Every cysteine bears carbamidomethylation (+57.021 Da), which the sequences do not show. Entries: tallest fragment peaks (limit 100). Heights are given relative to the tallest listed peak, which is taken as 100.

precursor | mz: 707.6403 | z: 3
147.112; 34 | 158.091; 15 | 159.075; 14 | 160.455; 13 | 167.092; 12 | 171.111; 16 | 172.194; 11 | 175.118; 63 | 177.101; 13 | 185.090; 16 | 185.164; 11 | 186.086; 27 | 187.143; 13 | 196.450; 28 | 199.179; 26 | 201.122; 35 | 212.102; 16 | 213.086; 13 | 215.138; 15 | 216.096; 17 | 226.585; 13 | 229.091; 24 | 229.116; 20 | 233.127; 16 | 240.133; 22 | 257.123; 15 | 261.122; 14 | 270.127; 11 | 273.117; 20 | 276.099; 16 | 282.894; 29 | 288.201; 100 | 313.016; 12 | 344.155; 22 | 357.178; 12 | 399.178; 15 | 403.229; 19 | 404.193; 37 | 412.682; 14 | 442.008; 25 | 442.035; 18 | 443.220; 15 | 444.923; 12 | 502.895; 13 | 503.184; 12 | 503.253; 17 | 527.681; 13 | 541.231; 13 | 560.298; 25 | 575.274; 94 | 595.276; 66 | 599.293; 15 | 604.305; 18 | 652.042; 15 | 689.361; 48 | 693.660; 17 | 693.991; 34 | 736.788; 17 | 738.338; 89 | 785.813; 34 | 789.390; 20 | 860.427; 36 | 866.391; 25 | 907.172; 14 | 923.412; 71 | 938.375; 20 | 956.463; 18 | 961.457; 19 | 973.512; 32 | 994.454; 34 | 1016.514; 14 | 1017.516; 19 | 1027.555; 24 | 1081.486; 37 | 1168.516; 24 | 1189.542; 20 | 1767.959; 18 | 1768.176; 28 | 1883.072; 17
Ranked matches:
* QKYEEM(+15.99)QSSAGQYGDDLR (confidence 90%)
Modified residues: oxidation on M6
Molecular formula: C87H133N25O35S
Theoretical neutral mass: 2119.9117 Da
Explained intensity: 33%
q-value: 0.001
Assignments: 158.091 -> y1-NH3; 175.118 -> y1; 216.096 -> int SAG; 240.133 -> b2-NH3; 257.123 -> int AGQ; 288.201 -> y2; 344.155 -> int SAGQ; 403.229 -> y3; 575.274 -> y5; 738.338 -> y6; 866.391 -> y7; 923.412 -> y8; 994.454 -> y9; 1081.486 -> y10; 1168.516 -> y11

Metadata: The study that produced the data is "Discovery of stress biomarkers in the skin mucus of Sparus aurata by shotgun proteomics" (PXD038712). The biological material was derived from Sparus aurata. Sample details: material: skin mucus; treatment: hypoxia. The protein sample was treated with trypsin for digestion. Measurements were performed with Q Exactive as the instrument.